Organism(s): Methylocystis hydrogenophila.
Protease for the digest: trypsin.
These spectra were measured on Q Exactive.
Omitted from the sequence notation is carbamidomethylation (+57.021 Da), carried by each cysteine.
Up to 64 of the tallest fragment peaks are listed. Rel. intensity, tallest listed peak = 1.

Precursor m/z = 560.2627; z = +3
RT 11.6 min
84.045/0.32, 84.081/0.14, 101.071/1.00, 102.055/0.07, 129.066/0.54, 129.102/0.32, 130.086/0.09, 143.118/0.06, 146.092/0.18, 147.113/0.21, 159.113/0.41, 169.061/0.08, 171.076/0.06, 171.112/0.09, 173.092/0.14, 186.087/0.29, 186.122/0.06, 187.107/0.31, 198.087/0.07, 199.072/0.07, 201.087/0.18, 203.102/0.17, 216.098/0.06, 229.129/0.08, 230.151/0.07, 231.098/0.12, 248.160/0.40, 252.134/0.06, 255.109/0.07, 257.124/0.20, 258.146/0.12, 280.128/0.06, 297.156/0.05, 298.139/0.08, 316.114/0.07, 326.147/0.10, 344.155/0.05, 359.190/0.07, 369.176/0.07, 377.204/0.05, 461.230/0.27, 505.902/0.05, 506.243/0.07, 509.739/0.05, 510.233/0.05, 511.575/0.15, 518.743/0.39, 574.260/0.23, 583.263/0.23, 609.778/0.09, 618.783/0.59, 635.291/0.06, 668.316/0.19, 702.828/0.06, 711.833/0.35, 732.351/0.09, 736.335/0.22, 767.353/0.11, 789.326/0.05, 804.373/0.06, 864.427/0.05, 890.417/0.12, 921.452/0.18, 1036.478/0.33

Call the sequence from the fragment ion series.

The precursor at m/z 560.2627, charge 3+, has a neutral mass of 1677.766 Da.

y-ion series, C-terminus onward, starting at 19.018 (water plus a proton):
y1 147.113: +128.095 = K
y2 248.160: +101.047 = T
y3 377.204: +129.044 = E
y4 506.243: +129.039 = E
y5 635.291: +129.048 = E
y6 736.335: +101.044 = T
y7 864.427: +128.092 = K
y8 921.452: +57.025 = G
y9 1036.478: +115.026 = D
From: last y ion; to: whole peptide (MH+); difference: 642.30 = a gap, left open

Start at 1.007 (a proton) and follow the b series from the N-terminus:
b? 129.066: +128.059 = a gap consistent with Q, or A + G
b? 257.124: +128.058 = Q
b? 344.155: +87.031 = S

From b 344.155, y 1036.478 and the neutral mass: 299.15 = a gap consistent with L/I + W

Partial sequence: [gap 128.059]QS[gap 299.15]DGKTEEETK.

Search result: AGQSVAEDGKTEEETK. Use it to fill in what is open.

Gap 128.059 -> AG (128.059)
Gap 299.15 -> VAE (299.148)
Calculated mass 1677.769 Da; observed 1677.766 Da.

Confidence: very high
Matched peaks:
101.071	a2
618.783	y11++
129.066	b2
159.113	int SV-CO
248.160	y2
518.743	y9++
711.833	y13++
1036.478	y9
84.045	imm(E-H2O)
129.102	y1-H2O
187.107	int SV
186.087	int GQ
461.230	y8++
583.263	y10++
574.260	y10-H2O++
736.335	y6
147.113	y1
257.124	b3
668.316	y12++
921.452	y8
201.087	int AE
203.102	int TE-CO
84.081	imm(K-NH3)
173.092	int AE-CO
258.146	int SVA
231.098	int TE
767.353	y14-NH3++
326.147	b4-H2O
130.086	y1-NH3
171.112	int VA
609.778	y11-H2O++
229.129	a3
359.190	y3-H2O
506.243	y4
102.055	imm(E)
316.114	int AED
230.151	y2-H2O
198.087	int QS-H2O
635.291	y5
143.118	int VA-CO
804.373	y15++
702.828	y13-H2O++
186.122	int GK
216.098	int QS
509.739	y9-H2O++
377.204	y3
344.155	b4
864.427	y7
510.233	y9-NH3++